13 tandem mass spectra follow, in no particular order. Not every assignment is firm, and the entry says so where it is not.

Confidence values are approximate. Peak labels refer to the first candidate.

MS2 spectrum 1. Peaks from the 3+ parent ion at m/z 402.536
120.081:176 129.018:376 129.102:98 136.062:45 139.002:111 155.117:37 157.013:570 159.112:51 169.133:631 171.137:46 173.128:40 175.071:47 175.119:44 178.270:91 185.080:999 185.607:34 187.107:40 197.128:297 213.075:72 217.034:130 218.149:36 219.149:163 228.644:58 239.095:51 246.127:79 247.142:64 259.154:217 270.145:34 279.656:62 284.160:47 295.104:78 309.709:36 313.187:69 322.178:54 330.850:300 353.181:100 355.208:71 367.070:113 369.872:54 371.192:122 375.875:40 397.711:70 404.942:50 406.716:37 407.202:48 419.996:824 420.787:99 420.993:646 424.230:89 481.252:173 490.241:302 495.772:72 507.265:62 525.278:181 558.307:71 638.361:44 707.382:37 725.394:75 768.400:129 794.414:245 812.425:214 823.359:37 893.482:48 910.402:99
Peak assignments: 218.15 = y2, 355.21 = y3, 910.40 = y8, 197.13 = b2, 129.10 = y1-H2O, 424.23 = y4-H3PO4, 525.28 = y5-H3PO4, 638.36 = y6-H3PO4, 725.39 = y7-H3PO4, 812.43 = y8-H3PO4, 406.72 = y8-H3PO4++, 169.13 = a2, 369.87 = prec-H3PO4+++, 284.16 = int PVS, 371.19 = int PVSS
Peptide: VPVSSITS[Phospho]HAK [0.65]; VPVSSIT[Phospho]SHAK [0.15]; VPVSS[Phospho]ITSHAK [0.10]

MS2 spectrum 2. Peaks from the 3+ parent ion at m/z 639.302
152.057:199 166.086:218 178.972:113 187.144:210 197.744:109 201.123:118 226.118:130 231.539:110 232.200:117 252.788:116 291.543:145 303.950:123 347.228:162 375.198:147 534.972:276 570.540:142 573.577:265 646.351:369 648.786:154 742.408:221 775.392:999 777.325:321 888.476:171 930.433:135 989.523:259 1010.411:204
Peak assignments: nothing assigned
Peptide: no peptide assigned

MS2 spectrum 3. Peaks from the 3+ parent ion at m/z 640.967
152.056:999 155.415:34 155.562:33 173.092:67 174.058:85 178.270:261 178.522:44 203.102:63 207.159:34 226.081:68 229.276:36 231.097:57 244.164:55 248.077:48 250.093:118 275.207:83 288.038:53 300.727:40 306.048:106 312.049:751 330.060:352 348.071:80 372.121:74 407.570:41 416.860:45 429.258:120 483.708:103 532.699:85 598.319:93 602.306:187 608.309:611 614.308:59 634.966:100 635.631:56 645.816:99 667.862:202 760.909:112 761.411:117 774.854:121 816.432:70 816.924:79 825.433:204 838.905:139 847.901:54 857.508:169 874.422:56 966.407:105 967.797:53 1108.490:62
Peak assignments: 275.21 = y2, 857.51 = y7, 429.26 = y7++, 874.42 = y14++, 174.06 = b1, 532.70 = b8++, 667.86 = y11-H3PO4++, 760.91 = y13-H3PO4++, 825.43 = y14-H3PO4++, 372.12 = b3-H2O, 966.41 = b8-H3PO4, 483.71 = b8-H3PO4++, 645.82 = b11-H3PO4++, 774.85 = b13-H3PO4++, 838.91 = b14-H3PO4++, 608.31 = prec-H3PO4+++, 634.97 = prec-H2O+++, 761.41 = y13-H3PO4++ isotope
Peptide: [Acetyl]-MESVHS[Phospho]RDPVKEEKK [0.95]

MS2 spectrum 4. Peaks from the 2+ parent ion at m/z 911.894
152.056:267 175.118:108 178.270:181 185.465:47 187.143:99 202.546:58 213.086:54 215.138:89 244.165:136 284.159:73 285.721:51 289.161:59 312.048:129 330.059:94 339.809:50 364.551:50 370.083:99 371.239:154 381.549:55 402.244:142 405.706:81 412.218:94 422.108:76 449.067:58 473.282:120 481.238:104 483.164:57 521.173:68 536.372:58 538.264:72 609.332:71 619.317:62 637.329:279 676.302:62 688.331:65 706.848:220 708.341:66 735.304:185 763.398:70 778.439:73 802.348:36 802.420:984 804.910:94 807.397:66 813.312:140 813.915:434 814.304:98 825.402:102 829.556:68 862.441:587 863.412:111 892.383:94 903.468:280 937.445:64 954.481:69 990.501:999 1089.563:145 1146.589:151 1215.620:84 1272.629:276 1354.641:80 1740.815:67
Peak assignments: 175.12 = y1, 289.16 = y2, 402.24 = y3, 473.28 = y4, 802.42 = y7, 903.47 = y8, 990.50 = y9, 1089.56 = y10, 1146.59 = y11, 215.14 = b2, 1215.62 = y12-H3PO4, 1272.63 = y13-H3PO4, 284.16 = b3-H3PO4, 412.22 = b5-H3PO4, 735.30 = b8-H3PO4, 187.14 = a2
Peptide: TIS[Phospho]AGS[Phospho]GVSTPTMALNR [0.90]; T[Phospho]ISAGS[Phospho]GVSTPTMALNR [0.10]

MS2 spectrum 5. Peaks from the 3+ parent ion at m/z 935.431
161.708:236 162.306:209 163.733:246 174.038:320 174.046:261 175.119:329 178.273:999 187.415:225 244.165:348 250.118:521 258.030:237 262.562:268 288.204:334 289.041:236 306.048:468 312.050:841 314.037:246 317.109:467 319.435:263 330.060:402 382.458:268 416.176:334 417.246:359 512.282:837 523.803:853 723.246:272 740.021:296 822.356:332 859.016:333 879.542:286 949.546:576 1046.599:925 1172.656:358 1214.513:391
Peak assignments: nothing assigned
Peptide: unidentified

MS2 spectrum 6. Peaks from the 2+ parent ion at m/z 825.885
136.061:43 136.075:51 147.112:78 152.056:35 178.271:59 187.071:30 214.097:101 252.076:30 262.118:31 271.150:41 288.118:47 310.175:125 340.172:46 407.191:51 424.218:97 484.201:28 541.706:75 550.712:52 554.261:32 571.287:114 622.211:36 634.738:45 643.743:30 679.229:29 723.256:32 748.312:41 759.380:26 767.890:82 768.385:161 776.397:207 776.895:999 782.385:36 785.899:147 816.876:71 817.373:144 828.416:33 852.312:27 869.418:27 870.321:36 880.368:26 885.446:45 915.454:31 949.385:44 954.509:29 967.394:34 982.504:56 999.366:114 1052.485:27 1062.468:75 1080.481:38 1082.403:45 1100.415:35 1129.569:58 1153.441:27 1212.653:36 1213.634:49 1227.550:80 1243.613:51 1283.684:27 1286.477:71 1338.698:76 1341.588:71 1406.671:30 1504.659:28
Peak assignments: 147.11 = y1, 310.18 = y2, 424.22 = y3, 571.29 = y4, 885.45 = y7, 271.15 = b2, 880.37 = b7, 967.39 = b8, 484.20 = b8++, 1080.48 = b9, 1227.55 = b10, 1341.59 = b11, 1504.66 = b12, 407.19 = y3-NH3, 554.26 = y4-NH3, 340.17 = b3-H3PO4, 748.31 = b6-H2O, 782.39 = b7-H3PO4, 869.42 = b8-H3PO4, 949.39 = b8-H2O, 982.50 = b9-H3PO4, 1062.47 = b9-H2O, 1129.57 = b10-H3PO4, 1243.61 = b11-H3PO4, 1406.67 = b12-H3PO4, 1052.49 = a9, 776.90 = prec-H3PO4++, 816.88 = prec-H2O++, 817.37 = prec-NH3++, 262.12 = int FN, 136.08 = imm Y
Peptide: RNS[Phospho]NTINSIFNYK [0.95]

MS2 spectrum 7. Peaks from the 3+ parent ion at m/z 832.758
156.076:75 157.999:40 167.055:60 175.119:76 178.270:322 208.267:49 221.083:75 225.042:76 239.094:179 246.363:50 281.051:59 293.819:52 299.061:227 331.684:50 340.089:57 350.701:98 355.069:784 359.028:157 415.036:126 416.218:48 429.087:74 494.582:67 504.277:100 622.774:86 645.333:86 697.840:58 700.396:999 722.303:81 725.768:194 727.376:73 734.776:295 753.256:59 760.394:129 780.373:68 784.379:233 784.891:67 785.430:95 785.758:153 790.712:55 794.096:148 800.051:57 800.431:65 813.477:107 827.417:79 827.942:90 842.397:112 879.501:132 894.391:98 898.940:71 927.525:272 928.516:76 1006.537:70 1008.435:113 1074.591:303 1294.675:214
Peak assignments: nothing assigned
Peptide: no confident match

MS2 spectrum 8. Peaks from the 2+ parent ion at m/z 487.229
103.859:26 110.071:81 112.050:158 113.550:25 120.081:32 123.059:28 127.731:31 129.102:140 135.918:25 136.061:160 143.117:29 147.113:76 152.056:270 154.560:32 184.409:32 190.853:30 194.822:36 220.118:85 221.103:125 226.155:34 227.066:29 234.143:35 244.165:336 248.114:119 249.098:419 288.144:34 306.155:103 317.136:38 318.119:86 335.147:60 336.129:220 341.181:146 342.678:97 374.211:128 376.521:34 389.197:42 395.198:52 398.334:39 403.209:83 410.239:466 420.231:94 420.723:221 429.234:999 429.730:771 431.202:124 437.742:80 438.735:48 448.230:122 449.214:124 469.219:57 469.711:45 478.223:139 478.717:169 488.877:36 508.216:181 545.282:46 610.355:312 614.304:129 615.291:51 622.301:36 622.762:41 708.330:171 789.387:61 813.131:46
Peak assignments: 147.11 = y1, 244.17 = y2, 508.22 = y4, 708.33 = y6, 129.10 = y1-H2O, 226.16 = y2-H2O, 410.24 = y4-H3PO4, 610.36 = y6-H3PO4, 374.21 = y7-H3PO4++, 248.11 = b2-H2O, 249.10 = b2-NH3, 335.15 = b3-H2O, 336.13 = b3-NH3, 448.23 = b4-H2O, 449.21 = b4-NH3, 545.28 = b5-H2O, 478.22 = prec-H2O++, 478.72 = prec-NH3++, 110.07 = imm H
Peptide: QHSLPS[Phospho]PK [0.99]

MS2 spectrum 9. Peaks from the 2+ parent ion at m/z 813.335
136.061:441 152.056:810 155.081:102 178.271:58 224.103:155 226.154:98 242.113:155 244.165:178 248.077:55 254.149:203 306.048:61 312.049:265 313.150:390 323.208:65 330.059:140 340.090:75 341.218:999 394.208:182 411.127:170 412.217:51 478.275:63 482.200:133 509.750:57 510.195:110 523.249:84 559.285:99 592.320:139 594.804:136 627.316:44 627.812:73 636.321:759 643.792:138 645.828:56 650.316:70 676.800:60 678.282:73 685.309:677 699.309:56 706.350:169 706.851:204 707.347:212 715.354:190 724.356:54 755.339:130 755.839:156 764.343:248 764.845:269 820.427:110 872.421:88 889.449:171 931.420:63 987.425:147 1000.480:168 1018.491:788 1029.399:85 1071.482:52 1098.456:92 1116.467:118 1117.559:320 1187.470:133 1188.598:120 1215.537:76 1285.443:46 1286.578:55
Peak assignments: 244.17 = y2, 341.22 = y3, 478.28 = y4, 592.32 = y5, 707.35 = y6, 820.43 = y7, 987.43 = y8, 1116.47 = y9, 1215.54 = y10, 1286.58 = y11, 643.79 = y11++, 340.09 = b3, 411.13 = b4, 510.20 = b5, 1285.44 = b11, 226.15 = y2-H2O, 323.21 = y3-H2O, 889.45 = y8-H3PO4, 1018.49 = y9-H3PO4, 1098.46 = y9-H2O, 509.75 = y9-H3PO4++, 1117.56 = y10-H3PO4, 559.29 = y10-H3PO4++, 1188.60 = y11-H3PO4, 594.80 = y11-H3PO4++, 685.31 = y12-H3PO4++, 242.11 = b3-H3PO4, 313.15 = b4-H3PO4, 412.22 = b5-H3PO4, 1187.47 = b11-H3PO4, 482.20 = a5, 764.34 = prec-H3PO4++, 764.85 = prec-H3PO4++ isotope
Peptide: AST[Phospho]AVES[Phospho]LDNHPPK [0.80]; AS[Phospho]TAVES[Phospho]LDNHPPK [0.20]

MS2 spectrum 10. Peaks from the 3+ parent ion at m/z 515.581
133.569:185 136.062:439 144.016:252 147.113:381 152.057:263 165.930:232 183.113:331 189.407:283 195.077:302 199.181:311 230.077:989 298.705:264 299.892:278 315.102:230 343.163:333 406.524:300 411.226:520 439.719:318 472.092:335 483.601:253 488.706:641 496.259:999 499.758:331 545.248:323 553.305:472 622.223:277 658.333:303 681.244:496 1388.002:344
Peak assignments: nothing assigned
Peptide: unknown

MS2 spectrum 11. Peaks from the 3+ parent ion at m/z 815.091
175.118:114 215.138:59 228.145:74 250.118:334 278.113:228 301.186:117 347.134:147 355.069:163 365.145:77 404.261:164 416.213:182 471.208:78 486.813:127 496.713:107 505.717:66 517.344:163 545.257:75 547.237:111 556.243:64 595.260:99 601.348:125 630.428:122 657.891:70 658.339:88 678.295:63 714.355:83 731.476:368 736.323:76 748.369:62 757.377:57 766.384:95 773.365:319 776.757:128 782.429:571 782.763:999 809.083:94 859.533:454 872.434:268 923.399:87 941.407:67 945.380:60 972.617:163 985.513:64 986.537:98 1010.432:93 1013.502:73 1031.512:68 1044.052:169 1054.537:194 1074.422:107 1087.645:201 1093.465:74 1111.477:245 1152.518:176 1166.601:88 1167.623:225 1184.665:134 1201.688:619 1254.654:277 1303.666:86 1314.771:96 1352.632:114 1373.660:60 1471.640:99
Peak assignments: 175.12 = y1, 404.26 = y3, 517.34 = y4, 630.43 = y5, 731.48 = y6, 859.53 = y7, 972.62 = y8, 486.81 = y8++, 1087.65 = y9, 1201.69 = y10, 601.35 = y10++, 1314.77 = y11, 657.89 = y11++, 228.15 = b2, 595.26 = b5, 941.41 = b9, 471.21 = b9++, 1471.64 = b14, 736.32 = b14++, 1184.67 = y10-NH3, 678.30 = b6-H2O, 923.40 = b9-H2O, 1010.43 = b10-H2O, 505.72 = b10-H2O++, 1031.51 = b11-H3PO4, 1111.48 = b11-H2O, 556.24 = b11-H2O++, 1373.66 = b14-H3PO4, 782.43 = prec-H3PO4+++, 809.08 = prec-H2O+++, 215.14 = int IT, 416.21 = int STIN, 782.76 = prec-H3PO4+++ isotope
Peptide: RAS[Phospho]SITSGTSTINDLQTLITKR [0.60]; RASS[Phospho]ITSGTSTINDLQTLITKR [0.35]

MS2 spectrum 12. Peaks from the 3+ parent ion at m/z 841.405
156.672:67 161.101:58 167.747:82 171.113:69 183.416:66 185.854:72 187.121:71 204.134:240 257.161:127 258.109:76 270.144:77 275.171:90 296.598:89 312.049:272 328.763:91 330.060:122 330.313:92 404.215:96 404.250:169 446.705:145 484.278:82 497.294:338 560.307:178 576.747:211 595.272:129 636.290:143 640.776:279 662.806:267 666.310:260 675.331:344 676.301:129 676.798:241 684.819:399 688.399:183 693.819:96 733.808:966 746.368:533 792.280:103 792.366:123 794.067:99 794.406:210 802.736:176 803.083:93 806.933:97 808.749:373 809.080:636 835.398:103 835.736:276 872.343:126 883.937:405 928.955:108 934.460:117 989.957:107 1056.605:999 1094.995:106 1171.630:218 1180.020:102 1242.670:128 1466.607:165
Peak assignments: nothing assigned
Peptide: no reliable match

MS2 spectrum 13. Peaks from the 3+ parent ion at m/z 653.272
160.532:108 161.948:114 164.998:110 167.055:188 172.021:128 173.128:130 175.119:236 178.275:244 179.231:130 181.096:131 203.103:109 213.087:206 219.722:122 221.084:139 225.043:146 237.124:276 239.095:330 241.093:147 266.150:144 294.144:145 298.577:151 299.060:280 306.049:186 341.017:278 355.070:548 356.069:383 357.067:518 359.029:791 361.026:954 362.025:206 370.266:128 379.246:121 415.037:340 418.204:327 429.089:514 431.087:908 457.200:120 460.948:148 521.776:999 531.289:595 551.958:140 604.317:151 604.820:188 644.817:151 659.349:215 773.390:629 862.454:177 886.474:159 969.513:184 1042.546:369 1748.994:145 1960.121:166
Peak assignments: nothing assigned
Peptide: unknown

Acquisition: Organisms in this study: Saccharomyces cerevisiae and Homo sapiens. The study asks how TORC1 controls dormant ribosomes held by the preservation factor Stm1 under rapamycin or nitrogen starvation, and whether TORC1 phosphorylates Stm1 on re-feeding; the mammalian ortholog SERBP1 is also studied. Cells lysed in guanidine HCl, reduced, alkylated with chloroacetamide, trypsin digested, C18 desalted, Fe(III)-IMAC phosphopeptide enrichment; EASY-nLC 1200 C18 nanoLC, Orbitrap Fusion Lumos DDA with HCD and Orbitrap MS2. Instrument: Orbitrap Fusion Lumos.